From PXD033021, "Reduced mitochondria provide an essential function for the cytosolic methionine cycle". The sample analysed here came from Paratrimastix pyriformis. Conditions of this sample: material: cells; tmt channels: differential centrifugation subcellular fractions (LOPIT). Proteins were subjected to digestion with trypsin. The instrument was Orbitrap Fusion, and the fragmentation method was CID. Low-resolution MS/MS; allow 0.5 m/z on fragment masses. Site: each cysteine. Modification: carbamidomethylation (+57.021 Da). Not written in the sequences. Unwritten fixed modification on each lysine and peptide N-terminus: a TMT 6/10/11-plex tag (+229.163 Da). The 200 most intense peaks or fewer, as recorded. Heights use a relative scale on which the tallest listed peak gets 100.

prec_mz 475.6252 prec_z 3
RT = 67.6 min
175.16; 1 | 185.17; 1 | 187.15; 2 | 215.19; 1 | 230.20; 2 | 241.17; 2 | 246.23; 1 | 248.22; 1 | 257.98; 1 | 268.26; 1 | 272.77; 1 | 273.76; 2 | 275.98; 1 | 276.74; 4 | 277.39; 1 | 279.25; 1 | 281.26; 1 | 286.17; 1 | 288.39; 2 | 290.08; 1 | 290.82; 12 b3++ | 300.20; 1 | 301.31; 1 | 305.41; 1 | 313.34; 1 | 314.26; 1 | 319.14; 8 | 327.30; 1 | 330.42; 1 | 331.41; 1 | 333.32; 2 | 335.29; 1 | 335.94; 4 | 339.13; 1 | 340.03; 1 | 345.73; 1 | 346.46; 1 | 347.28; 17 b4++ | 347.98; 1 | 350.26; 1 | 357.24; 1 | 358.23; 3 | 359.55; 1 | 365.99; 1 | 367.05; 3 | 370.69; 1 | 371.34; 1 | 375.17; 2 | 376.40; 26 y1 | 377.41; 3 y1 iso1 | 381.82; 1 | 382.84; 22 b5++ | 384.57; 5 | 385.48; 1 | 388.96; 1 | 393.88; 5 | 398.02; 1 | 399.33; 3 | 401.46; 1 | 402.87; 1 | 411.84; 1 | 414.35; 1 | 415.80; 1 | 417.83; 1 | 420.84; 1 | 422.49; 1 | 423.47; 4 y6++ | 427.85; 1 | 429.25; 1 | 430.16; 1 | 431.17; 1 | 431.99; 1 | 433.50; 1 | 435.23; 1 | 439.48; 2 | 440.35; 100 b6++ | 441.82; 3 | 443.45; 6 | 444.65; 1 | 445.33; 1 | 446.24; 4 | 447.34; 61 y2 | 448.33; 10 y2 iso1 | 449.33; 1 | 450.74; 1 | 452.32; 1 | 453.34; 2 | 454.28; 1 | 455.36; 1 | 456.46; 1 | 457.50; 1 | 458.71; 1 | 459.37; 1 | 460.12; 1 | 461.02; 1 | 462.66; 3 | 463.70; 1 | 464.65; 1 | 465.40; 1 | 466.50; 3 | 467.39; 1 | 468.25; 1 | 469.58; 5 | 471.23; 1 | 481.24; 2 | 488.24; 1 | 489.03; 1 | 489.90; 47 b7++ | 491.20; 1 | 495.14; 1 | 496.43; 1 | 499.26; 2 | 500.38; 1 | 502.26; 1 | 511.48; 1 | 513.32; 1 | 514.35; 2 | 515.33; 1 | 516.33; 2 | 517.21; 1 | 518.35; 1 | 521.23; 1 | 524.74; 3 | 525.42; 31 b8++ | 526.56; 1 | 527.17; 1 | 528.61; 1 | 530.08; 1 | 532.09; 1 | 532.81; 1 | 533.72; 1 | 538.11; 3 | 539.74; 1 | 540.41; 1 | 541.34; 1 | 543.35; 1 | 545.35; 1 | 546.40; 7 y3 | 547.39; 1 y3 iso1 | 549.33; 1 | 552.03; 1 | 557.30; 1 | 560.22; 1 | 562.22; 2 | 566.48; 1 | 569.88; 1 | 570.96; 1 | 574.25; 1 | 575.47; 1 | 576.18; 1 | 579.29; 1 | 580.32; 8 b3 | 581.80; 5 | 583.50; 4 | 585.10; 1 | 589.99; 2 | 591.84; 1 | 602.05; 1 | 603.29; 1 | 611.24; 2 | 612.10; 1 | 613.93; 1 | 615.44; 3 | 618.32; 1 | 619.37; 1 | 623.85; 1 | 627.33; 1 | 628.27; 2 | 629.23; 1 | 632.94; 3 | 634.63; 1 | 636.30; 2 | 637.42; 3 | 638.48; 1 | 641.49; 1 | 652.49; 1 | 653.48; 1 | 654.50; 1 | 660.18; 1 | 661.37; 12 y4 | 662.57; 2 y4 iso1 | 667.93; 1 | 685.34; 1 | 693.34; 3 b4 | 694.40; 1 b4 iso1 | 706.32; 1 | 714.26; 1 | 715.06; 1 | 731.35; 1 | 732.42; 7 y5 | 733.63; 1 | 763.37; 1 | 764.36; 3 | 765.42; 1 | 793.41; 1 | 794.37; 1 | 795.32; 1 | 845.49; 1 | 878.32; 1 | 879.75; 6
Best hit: HNVLADVAK [very strong, 99%]
PTMs: only the fixed ones; Molecular formula: C58[13C]8H111N15[15N]2O17; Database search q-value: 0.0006; From protein: Dynein heavy chain 8 (PAPYR_5947, A0ABQ8ULL9); Location: 3363-3371; Taxon: Paratrimastix pyriformis